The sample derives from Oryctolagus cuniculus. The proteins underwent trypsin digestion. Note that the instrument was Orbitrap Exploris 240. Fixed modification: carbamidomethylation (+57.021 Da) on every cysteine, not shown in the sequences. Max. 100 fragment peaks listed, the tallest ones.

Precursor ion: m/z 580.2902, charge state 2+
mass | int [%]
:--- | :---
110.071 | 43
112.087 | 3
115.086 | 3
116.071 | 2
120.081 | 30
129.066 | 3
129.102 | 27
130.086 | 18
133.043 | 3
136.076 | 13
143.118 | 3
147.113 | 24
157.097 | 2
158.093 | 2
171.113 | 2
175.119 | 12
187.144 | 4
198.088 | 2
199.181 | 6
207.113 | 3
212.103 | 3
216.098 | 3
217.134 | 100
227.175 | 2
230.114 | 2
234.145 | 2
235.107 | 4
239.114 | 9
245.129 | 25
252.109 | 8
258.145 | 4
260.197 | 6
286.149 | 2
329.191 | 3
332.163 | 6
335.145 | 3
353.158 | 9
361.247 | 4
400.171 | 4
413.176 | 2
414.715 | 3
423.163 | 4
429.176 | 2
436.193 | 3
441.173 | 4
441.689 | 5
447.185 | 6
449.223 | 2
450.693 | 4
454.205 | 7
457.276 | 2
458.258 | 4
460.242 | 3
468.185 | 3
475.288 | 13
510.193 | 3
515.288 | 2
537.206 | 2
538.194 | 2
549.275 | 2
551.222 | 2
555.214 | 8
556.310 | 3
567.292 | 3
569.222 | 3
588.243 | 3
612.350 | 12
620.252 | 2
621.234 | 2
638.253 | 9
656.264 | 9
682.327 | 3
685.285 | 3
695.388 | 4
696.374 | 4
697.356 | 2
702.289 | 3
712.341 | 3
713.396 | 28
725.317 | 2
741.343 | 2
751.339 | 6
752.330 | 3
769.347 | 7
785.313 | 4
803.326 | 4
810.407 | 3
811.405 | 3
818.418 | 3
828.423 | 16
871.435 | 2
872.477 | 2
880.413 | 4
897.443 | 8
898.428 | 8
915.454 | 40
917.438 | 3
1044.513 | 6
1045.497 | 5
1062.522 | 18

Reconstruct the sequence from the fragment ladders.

The precursor appears at m/z 580.2902 with charge 2+; its neutral mass is 1158.566 Da.

y ions: C-terminus first, starting mass water plus a proton (19.018):
y1 147.113: +128.095 = K
y2 260.197: +113.084 = L/I
y3 361.247: +101.050 = T
y4 475.288: +114.041 = N
y5 612.350: +137.062 = H
y6 713.396: +101.046 = T
y7 828.423: +115.027 = a gap consistent with D
y8 915.454: +87.031 = S
y9 1062.522: +147.068 = F
Between the last y ion and the whole peptide (MH+): 97.05 = P

Start at 1.007 (a proton) and follow the b series from the N-terminus:
b2 245.129: +244.122 = tentatively F + P, or L/I + M, order unknown
b3 332.163: +87.034 = S
b4 447.185: +115.022 = a gap consistent with D
b6 685.285: +238.100 = tentatively H + T, order unknown

So far the sequence reads PFS[115.022]THNTLK, with masses in place of the unread parts. L is written for L/I.

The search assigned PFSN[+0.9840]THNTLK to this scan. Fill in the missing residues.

115.022 Da is N[+0.9840], whose residues add up to 115.027.
Its calculated mass is 1158.567 Da, and the precursor gives 1158.566.

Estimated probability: 99%
Ion assignments: 110.071 H immonium, 120.081 F immonium, 129.102 y1-18, 130.086 y1-17, 147.113 y1, 198.088 NT-18 internal, 207.113 FS-28 internal, 216.098 NT internal, 217.134 a2, 235.107 FS internal, 239.114 TH internal, 245.129 b2, 252.109 HN internal, 260.197 y2, 332.163 b3, 335.145 THN-18 internal, 353.158 THN internal, 361.247 y3, 400.171 b7^2+, 414.715 y7^2+, 429.176 b4-18, 441.173 SN[+0.9840]TH internal, 441.689 b8-18^2+, 447.185 b4, 449.223 y8-18^2+, 450.693 b8^2+, 454.205 THNT internal, 457.276 y4-18, 458.258 y4-17, 468.185 N[+0.9840]THN internal, 475.288 y4, 612.350 y5, 685.285 b6, 695.388 y6-18, 696.374 y6-17, 713.396 y6, 810.407 y7-18, 811.405 y7-17, 828.423 y7, 897.443 y8-18, 898.428 y8-17, 915.454 y8, 1044.513 y9-18, 1045.497 y9-17, 1062.522 y9